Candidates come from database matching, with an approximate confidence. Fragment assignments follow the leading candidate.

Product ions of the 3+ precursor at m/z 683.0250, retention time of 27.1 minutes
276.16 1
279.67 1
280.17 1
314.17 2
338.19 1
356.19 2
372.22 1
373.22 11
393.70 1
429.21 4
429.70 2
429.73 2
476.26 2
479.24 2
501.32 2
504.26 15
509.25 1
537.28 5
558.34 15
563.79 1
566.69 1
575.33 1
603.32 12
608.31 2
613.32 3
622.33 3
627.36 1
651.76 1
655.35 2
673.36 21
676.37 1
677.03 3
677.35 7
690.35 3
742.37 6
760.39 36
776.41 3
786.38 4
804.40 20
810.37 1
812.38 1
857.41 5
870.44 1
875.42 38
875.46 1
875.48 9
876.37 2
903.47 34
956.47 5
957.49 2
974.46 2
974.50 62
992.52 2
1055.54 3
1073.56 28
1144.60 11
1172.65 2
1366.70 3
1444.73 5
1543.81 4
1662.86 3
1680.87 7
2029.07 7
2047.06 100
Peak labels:
373.22	y3
501.32	y4
558.34	y5
279.67	y5++
655.35	y6
742.37	y7
857.41	y8
429.21	y8++
956.47	y9
1055.54	y10
563.79	y11++
613.32	y12++
1662.86	y16
992.52	b10
356.19	y3-NH3
504.26	b5-H2O
603.32	b6-H2O
690.35	b7-H2O
804.40	b8-H2O
903.47	b9-H2O
974.50	b10-H2O
1073.56	b11-H2O
537.28	b11-H2O++
1172.65	b12-H2O
677.03	precursor-H2O+++
677.35	precursor-NH3+++
2047.06	precursor
Match: EAALHVSNVAVVDSN[Ammonia-loss]GKPTR
Confidence: likely
Other candidates: none in contention

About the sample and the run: The sample was prepared from Caulobacter vibrioides NA1000. Proteolytic enzyme: trypsin. Acquired on timsTOF Pro.